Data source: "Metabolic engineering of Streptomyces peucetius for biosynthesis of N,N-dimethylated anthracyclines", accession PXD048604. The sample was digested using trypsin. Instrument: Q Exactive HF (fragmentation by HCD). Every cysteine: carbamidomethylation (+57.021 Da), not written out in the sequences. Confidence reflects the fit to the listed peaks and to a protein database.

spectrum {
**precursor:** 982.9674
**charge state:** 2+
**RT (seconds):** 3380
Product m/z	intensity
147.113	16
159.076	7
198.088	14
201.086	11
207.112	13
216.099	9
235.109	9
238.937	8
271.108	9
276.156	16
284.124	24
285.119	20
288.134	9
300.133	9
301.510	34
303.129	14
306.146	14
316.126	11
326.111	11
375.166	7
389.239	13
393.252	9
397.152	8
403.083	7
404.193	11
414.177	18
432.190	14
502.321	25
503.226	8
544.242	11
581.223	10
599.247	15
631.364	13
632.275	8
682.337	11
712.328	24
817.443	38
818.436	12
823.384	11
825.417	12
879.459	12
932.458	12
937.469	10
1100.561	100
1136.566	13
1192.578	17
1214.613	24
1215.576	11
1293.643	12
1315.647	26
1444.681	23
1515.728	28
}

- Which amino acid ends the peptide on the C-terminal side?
  Lysine (K).

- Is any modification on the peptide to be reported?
  No.

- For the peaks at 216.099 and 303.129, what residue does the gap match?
  Difference 87.030, in line with serine (S) (residue mass 87.032).

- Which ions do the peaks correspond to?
  147.113	y1 +K
276.156	y2 +E
389.239	y3 +L
502.321	y4 +L
631.364	y5 +E
817.443	y6 +W
932.458	y7 +D
1100.561	y9 +PA
1214.613	y10 +N
1315.647	y11 +T
1444.681	y12 +E
1515.728	y13 +A
216.099	b3 +GSA
303.129	b4 +S
823.384	y14-17^2
198.088	b3-18
285.119	b4-18
432.190	b5-18
503.226	b6-18
632.275	b7-18
159.076	SA internal
201.086	AE internal
207.112	SF-28 internal
235.109	SF internal
284.124	PAD internal
288.134	WE-28 internal
306.146	ASF internal
316.126	WE internal
544.242	DWEL internal
599.247	PADWE internal
712.328	PADWEL internal

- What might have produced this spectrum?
  * GSASFAETNPADWELLEK: almost certain

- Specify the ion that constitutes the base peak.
  The peak at m/z 1100.561 is the ion y9, which here means the last 9 residues (PADWELLEK), charge 1+.

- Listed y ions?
  y1, y2, y3, y4, y5, y6, y7, y9, y10, y11, y12 and y13.